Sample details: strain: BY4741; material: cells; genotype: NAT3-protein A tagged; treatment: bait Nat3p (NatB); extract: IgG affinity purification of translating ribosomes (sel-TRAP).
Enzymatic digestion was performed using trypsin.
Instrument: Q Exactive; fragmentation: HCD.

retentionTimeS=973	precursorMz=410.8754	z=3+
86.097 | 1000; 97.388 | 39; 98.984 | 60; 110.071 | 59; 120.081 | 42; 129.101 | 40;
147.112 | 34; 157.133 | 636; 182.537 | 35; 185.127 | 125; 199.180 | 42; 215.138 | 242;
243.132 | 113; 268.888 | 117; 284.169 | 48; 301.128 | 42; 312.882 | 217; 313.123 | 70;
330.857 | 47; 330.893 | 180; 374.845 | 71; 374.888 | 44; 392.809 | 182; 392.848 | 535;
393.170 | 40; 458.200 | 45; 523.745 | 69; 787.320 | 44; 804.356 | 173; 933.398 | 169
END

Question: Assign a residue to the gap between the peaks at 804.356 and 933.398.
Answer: They sit 129.042 apart, and that matches glutamate (E) (residue mass 129.043).

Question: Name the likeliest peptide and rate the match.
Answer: AIIENENYHK (prob. 99%)

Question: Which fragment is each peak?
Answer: 147.112 y1 +K | 284.169 y2 +H | 804.356 y6 | 933.398 y7 +E | 523.745 y8^2+ +I | 185.127 b2 +AI | 129.101 y1-H2O | 458.200 y7-H2O^2+ | 157.133 a2 | 215.138 internal-IE-CO | 243.132 internal-IE | 301.128 internal-YH | 86.097 L/I immonium | 110.071 H immonium

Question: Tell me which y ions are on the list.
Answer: y1, y2, y6, y7 and y8.

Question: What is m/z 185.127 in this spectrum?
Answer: mz=185.127; ion=b2; description=the first 2 residues (AI), charge 1+

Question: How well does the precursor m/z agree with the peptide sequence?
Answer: The m/z calculates to 410.8753, so the error is +0.3 ppm.

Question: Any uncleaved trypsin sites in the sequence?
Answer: There are none.